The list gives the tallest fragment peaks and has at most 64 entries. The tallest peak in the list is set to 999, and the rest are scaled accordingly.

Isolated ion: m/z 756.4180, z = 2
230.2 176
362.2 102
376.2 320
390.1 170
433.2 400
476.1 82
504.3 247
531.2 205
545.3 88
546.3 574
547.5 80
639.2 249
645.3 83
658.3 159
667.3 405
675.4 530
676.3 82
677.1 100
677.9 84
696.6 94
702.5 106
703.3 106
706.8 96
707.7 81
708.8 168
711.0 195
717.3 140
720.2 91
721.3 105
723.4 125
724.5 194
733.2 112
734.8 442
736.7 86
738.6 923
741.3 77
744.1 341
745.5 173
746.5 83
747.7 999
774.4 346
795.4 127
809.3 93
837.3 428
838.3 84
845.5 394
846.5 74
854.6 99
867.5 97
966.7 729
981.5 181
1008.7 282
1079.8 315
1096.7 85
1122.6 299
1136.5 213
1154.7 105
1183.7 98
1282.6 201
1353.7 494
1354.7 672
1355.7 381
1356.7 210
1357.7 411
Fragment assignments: y1+ +K(tmt) at 376.2, y2+ +G at 433.2, y3+ +L at 546.3, y4+ +E at 675.4, y5+ +V at 774.4, y6+ +A at 845.5, y7+ +Y at 1008.7, y8+ +N at 1122.6, b1+ +(tmt)-C(cam) at 390.1, b2+ +N at 504.3, b3+ +Y at 667.3, b5+ +AV at 837.3, b8+ +ELG at 1136.5, b4-H2O+ at 720.2, b4-NH3+ at 721.3, a1+ at 362.2, a2+ at 476.1, a3+ at 639.2, parent-H2O++ at 747.7, y3+ iso1 at 547.5, y4+ iso1 at 676.3, b5+ iso1 at 838.3, y6+ iso1 at 846.5
Shortlist:
#1 (tmt)-C(cam)NYAVELGK(tmt) - confident
Precursor mass error: -0.3 ppm
Share of listed intensity explained: 43%
Bond coverage: 8 of 8
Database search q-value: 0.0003
Precursor neutral mass: 1510.821 Da
Peptide ends: one end was not made by the enzyme
Order taken from the database: none

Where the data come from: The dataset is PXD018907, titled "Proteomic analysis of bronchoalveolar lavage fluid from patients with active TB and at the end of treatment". Source organism: Homo sapiens. The sample: material: bronchoalveolar lavage fluid supernatant; mixed groups: active TB pretreatment and end of treatment in one TMT set; extract: albumin and IgG depleted, C18 StageTip fractionated peptides; fraction: fraction 5. Proteolytic enzyme: trypsin. The fragmentation method was CID, and the measurements were made on Orbitrap Fusion Lumos. Fragment m/z values are accurate only to about 0.5.